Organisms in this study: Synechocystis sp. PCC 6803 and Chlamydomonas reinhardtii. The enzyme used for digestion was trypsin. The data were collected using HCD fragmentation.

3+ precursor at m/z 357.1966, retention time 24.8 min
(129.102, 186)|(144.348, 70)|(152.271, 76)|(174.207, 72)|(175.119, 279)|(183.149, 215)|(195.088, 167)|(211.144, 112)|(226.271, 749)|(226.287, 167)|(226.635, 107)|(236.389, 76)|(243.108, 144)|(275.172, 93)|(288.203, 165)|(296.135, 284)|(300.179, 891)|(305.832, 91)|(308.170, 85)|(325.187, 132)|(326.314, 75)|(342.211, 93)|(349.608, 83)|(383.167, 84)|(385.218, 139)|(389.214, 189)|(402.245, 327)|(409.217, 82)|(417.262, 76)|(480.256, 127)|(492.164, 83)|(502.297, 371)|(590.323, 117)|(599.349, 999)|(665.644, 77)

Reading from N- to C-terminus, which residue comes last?
Arginine (R)

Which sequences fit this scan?
TGHLASTNLR
Match confidence: secure

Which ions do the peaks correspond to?
175.119 → y1
288.203 → y2
296.135 → b3
308.170 → int(GHL)
385.218 → y3-NH3
402.245 → y3
409.217 → b4
480.256 → b5
590.323 → y5

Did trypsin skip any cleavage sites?
Count: 0.

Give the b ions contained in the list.
b3, b4 and b5.

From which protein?
Uncharacterized protein (CHLRE_01g024150v5, A8HQ14, Chlamydomonas reinhardtii), residues 292 to 301.

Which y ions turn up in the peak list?
y1, y2, y3 and y5.